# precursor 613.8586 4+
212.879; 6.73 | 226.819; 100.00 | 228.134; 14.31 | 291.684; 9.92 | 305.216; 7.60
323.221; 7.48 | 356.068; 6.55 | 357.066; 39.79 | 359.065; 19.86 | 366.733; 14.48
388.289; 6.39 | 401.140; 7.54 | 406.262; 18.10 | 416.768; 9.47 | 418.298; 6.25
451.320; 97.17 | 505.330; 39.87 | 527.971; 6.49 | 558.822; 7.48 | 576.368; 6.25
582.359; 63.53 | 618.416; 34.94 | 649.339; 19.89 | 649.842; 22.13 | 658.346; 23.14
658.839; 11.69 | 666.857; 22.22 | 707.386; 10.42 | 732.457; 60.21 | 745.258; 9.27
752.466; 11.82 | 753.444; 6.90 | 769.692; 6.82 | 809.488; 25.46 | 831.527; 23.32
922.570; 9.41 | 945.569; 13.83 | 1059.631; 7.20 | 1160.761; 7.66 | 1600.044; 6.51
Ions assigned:
int IN 228.134
y2++ 291.684
cleaved tag 305.216
int NNGD 401.140
b1 406.262
y1 451.320
b2 505.330
y2 582.359
b3 618.416
b4 732.457
y4 752.466
y5 809.488
b5 831.527
y6 922.570
b6 945.569
Sequence: (tmtpro)-TVINVNNGDTVVLGGLMK(tmtpro) (prob. 99%)
Modified residues: a TMTpro tag on the N-terminus and a TMTpro tag on K18
Theoretical neutral mass: 2451.4016 Da
Precursor mass error: +1.5 ppm
Intensity explained: 53%
Bond coverage: 11 of 17
Protein match: General secretion pathway protein D (gspD, Q6MMM9)
Residues: 645-662

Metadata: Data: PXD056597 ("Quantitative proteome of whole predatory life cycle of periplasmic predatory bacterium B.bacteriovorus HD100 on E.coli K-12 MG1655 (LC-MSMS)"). The sample is from Bdellovibrio bacteriovorus HD100. Recorded for this sample: strain: HD100 and K-12 MG1655; material: cell pellet; genotype: wild type; medium: Ca/HEPES buffer. Protein digestion was performed with trypsin. The spectra were recorded on Orbitrap Fusion Lumos.